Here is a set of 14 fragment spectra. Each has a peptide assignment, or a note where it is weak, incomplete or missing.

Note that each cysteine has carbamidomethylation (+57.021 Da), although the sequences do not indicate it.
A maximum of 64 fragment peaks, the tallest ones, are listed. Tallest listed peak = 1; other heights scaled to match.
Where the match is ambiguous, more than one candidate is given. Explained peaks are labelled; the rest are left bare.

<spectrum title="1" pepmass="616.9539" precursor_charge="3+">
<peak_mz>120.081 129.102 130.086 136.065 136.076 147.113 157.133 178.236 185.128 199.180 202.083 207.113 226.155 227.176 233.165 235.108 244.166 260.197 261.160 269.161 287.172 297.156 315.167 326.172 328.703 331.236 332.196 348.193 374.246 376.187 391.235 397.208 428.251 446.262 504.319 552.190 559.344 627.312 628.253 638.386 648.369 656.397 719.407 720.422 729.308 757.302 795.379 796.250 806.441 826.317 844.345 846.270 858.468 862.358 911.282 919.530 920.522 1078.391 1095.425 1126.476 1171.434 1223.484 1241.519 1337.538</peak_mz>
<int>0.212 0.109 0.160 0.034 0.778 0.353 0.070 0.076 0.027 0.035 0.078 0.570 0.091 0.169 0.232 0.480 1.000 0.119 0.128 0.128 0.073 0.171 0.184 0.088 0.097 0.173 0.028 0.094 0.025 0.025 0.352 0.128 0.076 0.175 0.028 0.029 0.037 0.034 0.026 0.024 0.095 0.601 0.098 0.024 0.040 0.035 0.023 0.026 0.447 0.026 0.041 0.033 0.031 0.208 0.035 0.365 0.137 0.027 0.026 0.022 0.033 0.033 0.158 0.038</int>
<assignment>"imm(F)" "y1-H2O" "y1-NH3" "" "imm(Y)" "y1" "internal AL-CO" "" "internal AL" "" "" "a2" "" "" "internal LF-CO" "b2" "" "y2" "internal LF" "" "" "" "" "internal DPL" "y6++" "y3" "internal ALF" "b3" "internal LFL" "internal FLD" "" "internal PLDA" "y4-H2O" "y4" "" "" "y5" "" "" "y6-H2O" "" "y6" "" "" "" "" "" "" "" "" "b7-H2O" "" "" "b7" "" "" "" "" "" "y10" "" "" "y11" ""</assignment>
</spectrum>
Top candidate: YALFLDDESDPLDALK with an aluminium ion in place of three protons (+23.958 Da); the site is not settled, probability 90%

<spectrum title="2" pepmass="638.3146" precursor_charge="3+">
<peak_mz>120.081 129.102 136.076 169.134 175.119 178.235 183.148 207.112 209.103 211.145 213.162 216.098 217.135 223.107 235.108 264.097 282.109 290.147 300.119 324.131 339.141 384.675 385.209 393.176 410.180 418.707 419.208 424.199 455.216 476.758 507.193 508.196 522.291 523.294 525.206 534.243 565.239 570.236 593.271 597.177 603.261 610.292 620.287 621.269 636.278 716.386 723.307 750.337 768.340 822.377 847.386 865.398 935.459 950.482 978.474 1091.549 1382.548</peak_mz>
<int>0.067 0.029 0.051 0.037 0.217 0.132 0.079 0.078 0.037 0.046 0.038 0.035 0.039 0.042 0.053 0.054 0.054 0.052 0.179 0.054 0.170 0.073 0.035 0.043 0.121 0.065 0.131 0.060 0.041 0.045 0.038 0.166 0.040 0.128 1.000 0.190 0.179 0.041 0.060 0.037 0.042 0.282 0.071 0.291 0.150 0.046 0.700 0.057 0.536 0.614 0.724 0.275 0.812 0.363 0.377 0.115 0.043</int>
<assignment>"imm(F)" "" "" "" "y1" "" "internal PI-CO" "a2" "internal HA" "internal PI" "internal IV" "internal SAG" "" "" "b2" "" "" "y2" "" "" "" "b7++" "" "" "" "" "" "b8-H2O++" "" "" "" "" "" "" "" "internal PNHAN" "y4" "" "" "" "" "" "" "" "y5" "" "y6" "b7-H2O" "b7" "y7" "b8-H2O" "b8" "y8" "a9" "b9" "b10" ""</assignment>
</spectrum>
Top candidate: FSPNHANPIIVSAGW[+31.9898]DR, probability 85%

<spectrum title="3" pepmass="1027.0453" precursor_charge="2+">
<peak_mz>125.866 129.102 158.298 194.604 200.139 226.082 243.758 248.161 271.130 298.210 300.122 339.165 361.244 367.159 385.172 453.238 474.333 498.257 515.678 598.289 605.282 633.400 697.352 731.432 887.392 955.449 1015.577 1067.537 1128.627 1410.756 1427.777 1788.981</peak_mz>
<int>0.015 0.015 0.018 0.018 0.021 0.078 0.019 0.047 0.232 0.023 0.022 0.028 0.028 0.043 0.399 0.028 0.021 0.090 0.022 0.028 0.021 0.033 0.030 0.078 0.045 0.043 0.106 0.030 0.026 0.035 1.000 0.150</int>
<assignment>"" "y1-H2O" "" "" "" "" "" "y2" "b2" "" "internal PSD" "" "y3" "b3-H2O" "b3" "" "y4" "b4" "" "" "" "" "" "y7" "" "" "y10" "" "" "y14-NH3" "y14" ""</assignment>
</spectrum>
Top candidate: [+27.9949]-LENLQPSDLGQVGEAIITK, probability 85%

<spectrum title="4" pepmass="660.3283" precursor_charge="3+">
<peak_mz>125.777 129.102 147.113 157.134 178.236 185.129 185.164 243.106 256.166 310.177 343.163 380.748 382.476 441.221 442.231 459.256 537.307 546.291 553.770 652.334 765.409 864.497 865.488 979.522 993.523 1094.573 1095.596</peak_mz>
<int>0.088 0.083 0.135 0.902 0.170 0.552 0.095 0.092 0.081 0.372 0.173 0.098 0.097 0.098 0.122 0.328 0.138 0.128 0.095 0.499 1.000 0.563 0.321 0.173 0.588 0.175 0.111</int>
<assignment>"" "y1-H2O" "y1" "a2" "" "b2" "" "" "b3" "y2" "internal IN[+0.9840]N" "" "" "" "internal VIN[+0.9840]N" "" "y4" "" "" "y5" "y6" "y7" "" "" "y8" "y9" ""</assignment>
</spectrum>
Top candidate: ALADNSGANATEVIN[+0.9840]NIYK, probability 90%; alternatively ALADNSGANATEVINN[+0.9840]IYK, probability 5%
Too few site-determining ions to place the modification firmly.

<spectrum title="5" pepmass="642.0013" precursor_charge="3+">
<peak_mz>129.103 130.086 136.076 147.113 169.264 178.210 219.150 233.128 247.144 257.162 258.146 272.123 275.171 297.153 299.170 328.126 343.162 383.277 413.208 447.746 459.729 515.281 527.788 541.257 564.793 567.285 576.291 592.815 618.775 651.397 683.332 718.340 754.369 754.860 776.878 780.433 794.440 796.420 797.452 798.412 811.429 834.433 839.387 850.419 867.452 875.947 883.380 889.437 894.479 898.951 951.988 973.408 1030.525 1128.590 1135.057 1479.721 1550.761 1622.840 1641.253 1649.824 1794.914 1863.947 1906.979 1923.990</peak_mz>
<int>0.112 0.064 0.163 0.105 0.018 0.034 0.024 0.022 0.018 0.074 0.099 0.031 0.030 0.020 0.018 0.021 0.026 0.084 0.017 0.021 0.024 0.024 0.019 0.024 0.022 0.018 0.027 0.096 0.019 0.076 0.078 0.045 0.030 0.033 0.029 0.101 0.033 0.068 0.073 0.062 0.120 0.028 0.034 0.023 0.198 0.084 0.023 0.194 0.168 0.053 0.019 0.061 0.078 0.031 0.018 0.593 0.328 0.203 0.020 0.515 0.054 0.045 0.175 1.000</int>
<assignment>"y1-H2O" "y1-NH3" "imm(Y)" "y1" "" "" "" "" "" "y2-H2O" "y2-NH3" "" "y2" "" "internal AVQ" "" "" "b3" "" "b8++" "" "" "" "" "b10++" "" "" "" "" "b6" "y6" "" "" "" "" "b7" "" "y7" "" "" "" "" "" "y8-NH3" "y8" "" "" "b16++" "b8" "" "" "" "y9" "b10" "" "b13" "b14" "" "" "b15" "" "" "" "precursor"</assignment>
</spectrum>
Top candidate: LLRPGNENYAITDAVQK, carrying a sodium ion in place of a proton (+21.982 Da) at an undetermined site, probability 90%

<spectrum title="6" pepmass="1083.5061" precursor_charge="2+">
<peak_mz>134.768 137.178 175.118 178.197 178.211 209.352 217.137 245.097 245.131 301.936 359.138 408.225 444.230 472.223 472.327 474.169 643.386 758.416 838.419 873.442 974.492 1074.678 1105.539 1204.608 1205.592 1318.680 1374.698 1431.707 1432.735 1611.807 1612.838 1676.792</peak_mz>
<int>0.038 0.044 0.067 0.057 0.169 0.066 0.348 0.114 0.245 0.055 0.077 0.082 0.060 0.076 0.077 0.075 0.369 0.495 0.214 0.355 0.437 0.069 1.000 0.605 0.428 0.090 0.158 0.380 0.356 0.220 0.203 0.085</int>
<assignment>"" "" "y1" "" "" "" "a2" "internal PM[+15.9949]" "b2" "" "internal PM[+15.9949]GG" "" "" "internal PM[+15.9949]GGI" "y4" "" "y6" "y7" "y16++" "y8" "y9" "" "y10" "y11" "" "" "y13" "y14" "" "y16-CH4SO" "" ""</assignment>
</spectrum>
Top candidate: MLMDPM[+15.9949]GGIVMTN[+0.9840]DGNAILR, probability 90%

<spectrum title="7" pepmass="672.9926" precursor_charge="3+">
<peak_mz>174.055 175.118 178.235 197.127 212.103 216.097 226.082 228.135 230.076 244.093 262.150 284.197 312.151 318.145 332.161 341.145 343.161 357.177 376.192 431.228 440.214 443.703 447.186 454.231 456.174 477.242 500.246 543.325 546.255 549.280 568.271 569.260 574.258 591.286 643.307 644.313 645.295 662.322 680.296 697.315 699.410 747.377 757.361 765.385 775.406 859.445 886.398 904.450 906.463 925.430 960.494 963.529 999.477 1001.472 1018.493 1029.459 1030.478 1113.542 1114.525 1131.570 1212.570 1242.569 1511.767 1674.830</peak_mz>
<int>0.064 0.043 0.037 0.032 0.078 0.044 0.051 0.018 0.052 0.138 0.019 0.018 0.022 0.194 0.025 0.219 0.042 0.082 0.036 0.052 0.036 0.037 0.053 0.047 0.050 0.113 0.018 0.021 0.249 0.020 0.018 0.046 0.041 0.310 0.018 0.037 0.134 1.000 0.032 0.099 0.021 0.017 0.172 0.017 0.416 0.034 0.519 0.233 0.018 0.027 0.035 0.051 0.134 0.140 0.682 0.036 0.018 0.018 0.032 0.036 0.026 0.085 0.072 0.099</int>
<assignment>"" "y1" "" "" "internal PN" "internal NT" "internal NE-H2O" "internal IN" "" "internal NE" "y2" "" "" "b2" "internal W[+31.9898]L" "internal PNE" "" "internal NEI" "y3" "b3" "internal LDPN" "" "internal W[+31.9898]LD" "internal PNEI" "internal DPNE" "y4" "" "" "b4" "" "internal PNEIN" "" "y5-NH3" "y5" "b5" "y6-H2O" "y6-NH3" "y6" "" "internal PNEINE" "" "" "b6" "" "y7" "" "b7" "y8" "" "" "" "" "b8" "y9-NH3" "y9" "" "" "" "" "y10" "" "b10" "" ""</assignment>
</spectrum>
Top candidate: VW[+31.9898]LDPNEINEIANTNSR, probability 90%

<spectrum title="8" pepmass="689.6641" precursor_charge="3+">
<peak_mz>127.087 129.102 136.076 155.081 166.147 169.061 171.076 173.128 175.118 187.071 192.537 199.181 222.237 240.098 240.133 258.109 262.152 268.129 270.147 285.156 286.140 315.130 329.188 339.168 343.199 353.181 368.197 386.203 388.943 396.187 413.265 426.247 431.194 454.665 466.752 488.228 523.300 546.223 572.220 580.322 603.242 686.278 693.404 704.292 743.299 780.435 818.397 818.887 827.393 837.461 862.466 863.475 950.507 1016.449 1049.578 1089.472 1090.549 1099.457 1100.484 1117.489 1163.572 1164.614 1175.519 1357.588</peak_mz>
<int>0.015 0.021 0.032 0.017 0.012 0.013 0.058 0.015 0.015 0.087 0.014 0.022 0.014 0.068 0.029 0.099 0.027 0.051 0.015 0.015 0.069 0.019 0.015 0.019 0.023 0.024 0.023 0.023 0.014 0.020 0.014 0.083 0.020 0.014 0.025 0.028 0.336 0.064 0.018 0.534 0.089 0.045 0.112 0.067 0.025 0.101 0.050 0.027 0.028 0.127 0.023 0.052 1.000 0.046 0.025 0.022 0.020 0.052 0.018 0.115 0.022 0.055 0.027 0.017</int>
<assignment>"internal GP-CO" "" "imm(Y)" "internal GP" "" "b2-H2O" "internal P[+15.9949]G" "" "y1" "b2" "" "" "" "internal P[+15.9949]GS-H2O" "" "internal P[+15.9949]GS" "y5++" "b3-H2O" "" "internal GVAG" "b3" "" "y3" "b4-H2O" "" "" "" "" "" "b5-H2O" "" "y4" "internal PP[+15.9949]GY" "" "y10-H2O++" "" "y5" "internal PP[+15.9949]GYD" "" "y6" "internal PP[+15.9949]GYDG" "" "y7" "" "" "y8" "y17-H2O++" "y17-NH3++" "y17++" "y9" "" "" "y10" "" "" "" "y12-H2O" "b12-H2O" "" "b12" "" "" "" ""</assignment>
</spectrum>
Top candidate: EGVAGPP[+15.9949]GYDGTP[+15.9949]GSLGPPGPR, probability 70%

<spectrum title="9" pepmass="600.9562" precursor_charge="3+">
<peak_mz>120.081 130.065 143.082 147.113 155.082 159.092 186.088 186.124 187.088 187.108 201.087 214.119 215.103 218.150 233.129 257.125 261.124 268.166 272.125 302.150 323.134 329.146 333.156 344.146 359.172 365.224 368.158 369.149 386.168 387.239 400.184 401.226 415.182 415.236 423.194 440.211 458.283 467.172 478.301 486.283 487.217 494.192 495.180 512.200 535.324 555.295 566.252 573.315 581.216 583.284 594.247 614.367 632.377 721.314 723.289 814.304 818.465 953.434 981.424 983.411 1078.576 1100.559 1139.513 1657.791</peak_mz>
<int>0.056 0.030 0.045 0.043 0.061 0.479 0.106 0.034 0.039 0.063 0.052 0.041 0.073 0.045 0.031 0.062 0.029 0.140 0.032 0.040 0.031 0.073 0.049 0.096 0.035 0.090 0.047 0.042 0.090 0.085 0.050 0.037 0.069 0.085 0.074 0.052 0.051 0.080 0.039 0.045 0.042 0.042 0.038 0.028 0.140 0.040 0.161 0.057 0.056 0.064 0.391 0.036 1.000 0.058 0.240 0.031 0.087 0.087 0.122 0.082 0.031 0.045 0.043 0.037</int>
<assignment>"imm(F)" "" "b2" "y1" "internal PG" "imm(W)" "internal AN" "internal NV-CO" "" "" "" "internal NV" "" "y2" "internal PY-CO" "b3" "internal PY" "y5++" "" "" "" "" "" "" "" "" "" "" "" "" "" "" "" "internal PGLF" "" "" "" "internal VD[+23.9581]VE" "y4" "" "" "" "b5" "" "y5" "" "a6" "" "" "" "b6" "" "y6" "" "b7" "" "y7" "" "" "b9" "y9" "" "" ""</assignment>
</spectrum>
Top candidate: AANVDVEPYWPGLFAK and an aluminium ion in place of three protons (+23.958 Da), position not fixed by the fragments, probability 90%

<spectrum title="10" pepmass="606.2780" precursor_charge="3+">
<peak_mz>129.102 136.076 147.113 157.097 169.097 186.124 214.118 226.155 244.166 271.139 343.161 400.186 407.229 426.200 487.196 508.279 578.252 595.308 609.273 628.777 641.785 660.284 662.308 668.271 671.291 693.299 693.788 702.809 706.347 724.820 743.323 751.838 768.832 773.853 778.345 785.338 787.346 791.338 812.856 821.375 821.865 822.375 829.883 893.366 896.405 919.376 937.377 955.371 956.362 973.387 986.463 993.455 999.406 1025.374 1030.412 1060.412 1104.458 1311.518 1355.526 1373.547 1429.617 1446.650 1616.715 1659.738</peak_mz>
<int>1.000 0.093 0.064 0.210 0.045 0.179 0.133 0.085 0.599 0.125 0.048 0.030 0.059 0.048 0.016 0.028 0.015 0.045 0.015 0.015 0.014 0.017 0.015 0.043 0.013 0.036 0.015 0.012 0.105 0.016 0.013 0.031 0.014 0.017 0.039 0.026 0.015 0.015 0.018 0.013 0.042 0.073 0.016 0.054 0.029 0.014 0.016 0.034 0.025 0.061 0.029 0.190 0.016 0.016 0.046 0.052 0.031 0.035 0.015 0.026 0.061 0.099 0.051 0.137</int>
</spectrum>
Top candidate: unassigned

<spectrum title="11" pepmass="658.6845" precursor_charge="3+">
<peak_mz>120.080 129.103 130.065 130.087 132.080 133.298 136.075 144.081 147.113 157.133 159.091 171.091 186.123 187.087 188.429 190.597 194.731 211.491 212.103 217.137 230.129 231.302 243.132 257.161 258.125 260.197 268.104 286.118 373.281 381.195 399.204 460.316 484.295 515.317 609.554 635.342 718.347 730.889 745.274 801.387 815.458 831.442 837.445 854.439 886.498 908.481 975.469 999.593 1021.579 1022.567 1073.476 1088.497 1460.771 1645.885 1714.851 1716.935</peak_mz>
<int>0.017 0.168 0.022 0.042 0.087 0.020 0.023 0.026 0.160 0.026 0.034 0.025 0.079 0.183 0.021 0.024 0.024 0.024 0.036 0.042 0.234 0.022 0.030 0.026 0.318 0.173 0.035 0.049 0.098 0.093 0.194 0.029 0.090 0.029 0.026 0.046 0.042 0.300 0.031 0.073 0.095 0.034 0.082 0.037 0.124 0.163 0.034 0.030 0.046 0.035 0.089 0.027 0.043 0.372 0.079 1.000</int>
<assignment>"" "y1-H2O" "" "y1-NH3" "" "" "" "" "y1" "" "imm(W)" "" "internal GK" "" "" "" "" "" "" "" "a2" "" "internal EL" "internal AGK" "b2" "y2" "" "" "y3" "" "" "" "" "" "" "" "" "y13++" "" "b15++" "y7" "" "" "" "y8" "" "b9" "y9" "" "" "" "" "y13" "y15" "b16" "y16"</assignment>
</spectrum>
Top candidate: AWAGKPENVLAGQQELIK with a sodium ion in place of a proton (+21.982 Da); the site is not settled, probability 90%

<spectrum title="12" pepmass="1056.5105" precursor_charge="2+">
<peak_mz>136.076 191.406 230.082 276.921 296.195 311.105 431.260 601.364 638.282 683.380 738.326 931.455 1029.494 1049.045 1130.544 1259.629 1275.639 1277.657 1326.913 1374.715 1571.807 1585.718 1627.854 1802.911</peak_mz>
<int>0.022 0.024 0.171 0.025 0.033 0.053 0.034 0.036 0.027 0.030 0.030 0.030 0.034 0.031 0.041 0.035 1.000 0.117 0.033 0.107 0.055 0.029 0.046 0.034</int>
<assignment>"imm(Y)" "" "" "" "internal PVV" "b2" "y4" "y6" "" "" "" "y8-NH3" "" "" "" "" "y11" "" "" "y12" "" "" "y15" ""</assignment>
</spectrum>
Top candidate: YM[+15.9949]SSGPVVPMVW[+31.9898]EGLNAVK, probability 40%

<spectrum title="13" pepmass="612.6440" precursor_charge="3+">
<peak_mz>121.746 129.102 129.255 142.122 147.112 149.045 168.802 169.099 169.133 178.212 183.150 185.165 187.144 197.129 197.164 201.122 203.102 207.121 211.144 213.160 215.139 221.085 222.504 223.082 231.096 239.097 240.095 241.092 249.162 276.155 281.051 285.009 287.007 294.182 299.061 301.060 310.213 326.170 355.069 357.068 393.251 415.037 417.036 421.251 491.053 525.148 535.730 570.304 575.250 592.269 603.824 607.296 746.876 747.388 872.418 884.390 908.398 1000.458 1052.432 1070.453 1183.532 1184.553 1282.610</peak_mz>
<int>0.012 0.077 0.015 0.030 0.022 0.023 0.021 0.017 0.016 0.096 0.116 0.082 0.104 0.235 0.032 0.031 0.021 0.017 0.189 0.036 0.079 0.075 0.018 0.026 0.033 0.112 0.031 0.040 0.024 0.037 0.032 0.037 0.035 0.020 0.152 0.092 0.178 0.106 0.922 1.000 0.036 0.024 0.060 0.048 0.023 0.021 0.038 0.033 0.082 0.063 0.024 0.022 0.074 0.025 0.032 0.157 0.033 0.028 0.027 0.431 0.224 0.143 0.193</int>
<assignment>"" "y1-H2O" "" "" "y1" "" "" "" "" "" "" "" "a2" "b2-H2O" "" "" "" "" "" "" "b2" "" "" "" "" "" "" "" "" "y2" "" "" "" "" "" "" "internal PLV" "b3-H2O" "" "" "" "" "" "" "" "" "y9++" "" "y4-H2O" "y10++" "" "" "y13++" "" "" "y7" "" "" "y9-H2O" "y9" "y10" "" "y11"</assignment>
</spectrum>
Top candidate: ITEPLVLGEGPHW[+15.9949]DEK, probability 60%; alternatively ITEPLVLGEGP[+15.9949]HWDEK, probability 10%
Too few site-determining ions to place the modification firmly.

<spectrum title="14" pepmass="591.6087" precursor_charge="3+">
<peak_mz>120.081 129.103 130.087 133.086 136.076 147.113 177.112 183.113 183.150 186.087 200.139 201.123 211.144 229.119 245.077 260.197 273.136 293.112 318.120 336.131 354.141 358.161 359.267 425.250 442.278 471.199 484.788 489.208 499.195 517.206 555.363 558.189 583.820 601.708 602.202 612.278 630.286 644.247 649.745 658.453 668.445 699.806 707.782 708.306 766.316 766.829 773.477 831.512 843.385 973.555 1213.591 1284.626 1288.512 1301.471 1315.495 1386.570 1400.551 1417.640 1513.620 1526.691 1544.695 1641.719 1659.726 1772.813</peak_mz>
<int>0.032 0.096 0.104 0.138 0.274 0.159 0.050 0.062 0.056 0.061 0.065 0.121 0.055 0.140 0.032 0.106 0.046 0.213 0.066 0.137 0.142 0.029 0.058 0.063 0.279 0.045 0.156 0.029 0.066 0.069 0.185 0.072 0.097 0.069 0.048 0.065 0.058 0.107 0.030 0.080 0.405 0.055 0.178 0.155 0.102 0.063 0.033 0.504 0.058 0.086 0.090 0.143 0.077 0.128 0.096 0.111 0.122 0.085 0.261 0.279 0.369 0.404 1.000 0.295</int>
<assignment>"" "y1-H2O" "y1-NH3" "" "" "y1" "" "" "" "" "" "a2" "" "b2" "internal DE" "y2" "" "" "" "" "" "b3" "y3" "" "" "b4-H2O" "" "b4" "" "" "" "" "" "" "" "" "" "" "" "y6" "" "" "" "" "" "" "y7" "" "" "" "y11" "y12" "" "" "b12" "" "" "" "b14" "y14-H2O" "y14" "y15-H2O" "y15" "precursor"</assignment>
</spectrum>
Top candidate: LDEMAAEMADSIVVLK, carrying a calcium ion in place of two protons (+37.947 Da) at an undetermined site, probability 90%

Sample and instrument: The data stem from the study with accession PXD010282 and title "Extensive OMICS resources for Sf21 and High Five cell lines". The study's record names Spodoptera frugiperda and Trichoplusia ni. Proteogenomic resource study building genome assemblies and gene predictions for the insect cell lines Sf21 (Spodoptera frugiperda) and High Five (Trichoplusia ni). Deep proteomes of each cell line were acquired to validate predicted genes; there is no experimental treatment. Digestion was done with trypsin. Note that fragments of known charge are reported as if singly charged.